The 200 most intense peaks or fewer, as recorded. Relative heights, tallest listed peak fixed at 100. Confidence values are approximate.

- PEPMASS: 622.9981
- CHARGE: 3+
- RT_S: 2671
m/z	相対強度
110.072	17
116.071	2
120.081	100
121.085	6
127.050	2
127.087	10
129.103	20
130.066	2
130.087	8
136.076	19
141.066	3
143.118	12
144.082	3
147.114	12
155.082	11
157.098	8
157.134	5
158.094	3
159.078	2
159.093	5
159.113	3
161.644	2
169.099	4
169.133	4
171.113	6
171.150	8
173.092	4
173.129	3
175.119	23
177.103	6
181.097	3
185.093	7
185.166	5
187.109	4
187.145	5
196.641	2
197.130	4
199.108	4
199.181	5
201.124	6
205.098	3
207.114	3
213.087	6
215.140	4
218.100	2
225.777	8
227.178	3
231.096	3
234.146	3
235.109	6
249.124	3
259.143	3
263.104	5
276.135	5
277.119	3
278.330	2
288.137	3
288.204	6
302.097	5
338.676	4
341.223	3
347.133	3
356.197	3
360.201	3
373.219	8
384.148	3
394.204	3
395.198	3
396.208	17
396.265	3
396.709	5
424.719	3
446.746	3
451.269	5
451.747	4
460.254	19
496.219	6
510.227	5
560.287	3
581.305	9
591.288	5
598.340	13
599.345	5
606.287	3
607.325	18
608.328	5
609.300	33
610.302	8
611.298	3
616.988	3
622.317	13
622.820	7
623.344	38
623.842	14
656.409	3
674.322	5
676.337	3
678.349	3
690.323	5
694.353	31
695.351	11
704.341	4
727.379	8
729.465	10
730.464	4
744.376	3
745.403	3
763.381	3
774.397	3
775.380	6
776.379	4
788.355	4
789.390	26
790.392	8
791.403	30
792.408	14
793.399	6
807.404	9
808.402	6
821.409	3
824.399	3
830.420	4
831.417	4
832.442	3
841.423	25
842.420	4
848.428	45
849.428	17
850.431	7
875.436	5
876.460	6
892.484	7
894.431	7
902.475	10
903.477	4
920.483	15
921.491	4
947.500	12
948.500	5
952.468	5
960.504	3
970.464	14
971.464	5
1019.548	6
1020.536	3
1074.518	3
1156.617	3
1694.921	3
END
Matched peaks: imm H (110.072) | imm F (120.081) | imm F M+1 (121.085) | internal-GP-CO (127.087) | internal-VG-CO (129.103) | internal-GL-CO (143.118) | internal-GP (155.082) | internal-VG (157.098) | y1-NH3 (158.094) | a2 (159.113) | b2-H2O (169.099) | internal-GL (171.113) | y1 (175.119) | internal-PT-H2O (181.097) | internal-PS (185.093) | b2 (187.109) | internal-TL-CO (187.145) | internal-TL-H2O (197.130) | internal-PT (199.108) | internal-SF-CO (207.114) | internal-TL (215.140) | internal-SF (235.109) | y2-NH3 (259.143) | y6-H2O 2+ (338.676) | y3-NH3 (356.197) | y3 (373.219) | b8-H2O 2+ (395.198) | y7 2+ (396.208) | y7 2+ M+1 (396.709) | y8 2+ (424.719) | b9-H2O 2+ (451.747) | y4 (460.254) | b5 (496.219) | a6 (581.305) | b6-H2O (591.288) | y5 (607.325) | y5 M+1 (608.328) | b6 (609.300) | b6 M+1 (610.302) | p-H2O 3+ (616.988) | y6-H2O (676.337) | y6 (694.353) | y6 M+1 (695.351) | b8-H2O (789.390) | b8-H2O M+1 (790.392) | y7 (791.403) | y7 M+1 (792.408) | b8 (807.404) | b8 M+1 (808.402) | y8-H2O (830.420) | y8-NH3 (831.417) | y16-NH3 2+ (832.442) | y8 (848.428) | y8 M+1 (849.428) | y8 M+2 (850.431) | y17-H2O 2+ (875.436) | b9-H2O (902.475) | b9-H2O M+1 (903.477) | b9 (920.483) | b9 M+1 (921.491) | y9 (947.500) | y9 M+1 (948.500) | b10 (1019.548)
Assignment: VSDHGLPTLVGPSFSPTR (99%)
PTMs: none; Molecular formula: C83H131N23O26; Mass error: +4.8 ppm; Intensity explained: 60%; Bond coverage: 12 of 17; Precursor neutral mass: 1865.972 Da; Residues the ladder does not order: V1-S2, D3-G5, P7-T8, P16-T17
Further peaks fit a co-eluting peptide: AGFENEFYLR [z=2] - b3 (276.135) | y2 (288.204) | y3 (451.269) | y4 (598.340) | y5 (727.379) | y6 (841.423) | y7 (970.464)

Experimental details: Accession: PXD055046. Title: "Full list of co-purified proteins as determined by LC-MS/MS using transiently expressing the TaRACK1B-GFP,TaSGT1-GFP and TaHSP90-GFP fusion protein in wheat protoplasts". Species of origin: Triticum aestivum. Recorded for this sample: material: protoplasts; genotype: transient expression of TaSGT1-GFP; treatment: bait TaSGT1-GFP; time: 16 h after transfection; extract: immunoprecipitation eluate. Proteins were cut into peptides with trypsin. Ions fragmented via HCD.